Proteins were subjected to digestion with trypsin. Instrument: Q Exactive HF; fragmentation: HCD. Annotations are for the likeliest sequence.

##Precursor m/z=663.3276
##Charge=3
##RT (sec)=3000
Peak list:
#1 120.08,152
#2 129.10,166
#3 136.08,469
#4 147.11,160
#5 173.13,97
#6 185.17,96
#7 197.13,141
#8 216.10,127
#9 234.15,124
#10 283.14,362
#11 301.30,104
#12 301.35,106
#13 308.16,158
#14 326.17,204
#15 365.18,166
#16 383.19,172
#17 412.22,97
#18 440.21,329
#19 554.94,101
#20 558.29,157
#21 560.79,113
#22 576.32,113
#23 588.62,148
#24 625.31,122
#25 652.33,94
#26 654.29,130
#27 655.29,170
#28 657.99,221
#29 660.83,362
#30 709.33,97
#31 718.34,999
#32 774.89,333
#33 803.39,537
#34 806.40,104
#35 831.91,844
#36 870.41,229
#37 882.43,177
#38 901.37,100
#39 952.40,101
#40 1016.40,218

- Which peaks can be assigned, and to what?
  y1: 147.11
y2: 234.15
y5: 576.32
y7: 806.40
y10++: 560.79
y11++: 625.31
y12++: 660.83
y13++: 718.34
y14++: 774.89
y15++: 803.39
y16++: 831.91
y16+++: 554.94
y17++: 882.43
y17+++: 588.62
b3: 326.17
b4: 383.19
b5: 440.21
y1-H2O: 129.10
y13-H2O++: 709.33
b3-H2O: 308.16
b4-H2O: 365.18
a2: 197.13
a5: 412.22
internal TGG: 216.10

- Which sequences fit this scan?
  1) (pyro)-QLTGGLDAERASTEADRSK	99%